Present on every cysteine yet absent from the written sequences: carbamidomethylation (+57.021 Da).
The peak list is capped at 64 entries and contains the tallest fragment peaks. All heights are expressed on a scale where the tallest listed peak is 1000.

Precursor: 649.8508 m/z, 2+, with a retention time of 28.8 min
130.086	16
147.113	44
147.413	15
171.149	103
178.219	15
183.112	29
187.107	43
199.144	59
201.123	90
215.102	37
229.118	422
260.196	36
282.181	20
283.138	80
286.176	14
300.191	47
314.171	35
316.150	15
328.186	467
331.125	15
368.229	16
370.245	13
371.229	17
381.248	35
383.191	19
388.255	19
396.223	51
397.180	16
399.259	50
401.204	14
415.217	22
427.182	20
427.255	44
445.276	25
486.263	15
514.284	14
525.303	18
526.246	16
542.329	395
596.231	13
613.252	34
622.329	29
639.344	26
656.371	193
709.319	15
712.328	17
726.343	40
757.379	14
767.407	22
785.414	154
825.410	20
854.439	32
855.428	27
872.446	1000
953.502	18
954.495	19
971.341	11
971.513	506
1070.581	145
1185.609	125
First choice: IDVVSENPGQIK
Reliability: confident
Modifications: none
Mass error: -0.6 ppm
Share of listed intensity explained: 91%
Backbone bonds with an ion: 11 of 11
Neutral mass: 1297.687 Da
Interpreted peaks: y8 872.446 | y9 971.513 | b3 328.186 | b2 229.118 | y5 542.329 | y6 656.371 | y7 785.414 | y10 1070.581 | y11 1185.609 | VV-CO internal 171.149 | a2 201.123 | PGQ internal 283.138 | VV internal 199.144 | PGQI internal 396.223 | a4 399.259 | a3 300.191 | y1 147.113 | b4 427.255 | VS internal 187.107 | DV internal 215.102 | y2 260.196 | DVV internal 314.171 | y6-NH3 639.344 | y4 445.276 | y7-H2O 767.407 | VVSE internal 415.217 | y9-NH3 954.495 | y3 388.255 | y5-NH3 525.303 | y9-H2O 953.502 | y3-NH3 371.229 | NPGQ internal 397.180 | y1-NH3 130.086 | y9++ 486.263 | SEN internal 331.125 | VSE internal 316.150 | DVVS internal 401.204 | VVS internal 286.176 | b7 757.379 | b5 514.284 | y3-H2O 370.245

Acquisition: Experimental condition: run type: standard; material: synthetic tryptic peptide pool. The mass spectrometer used was Orbitrap Fusion ETD, with HCD as the fragmentation method. Material: synthetic peptides.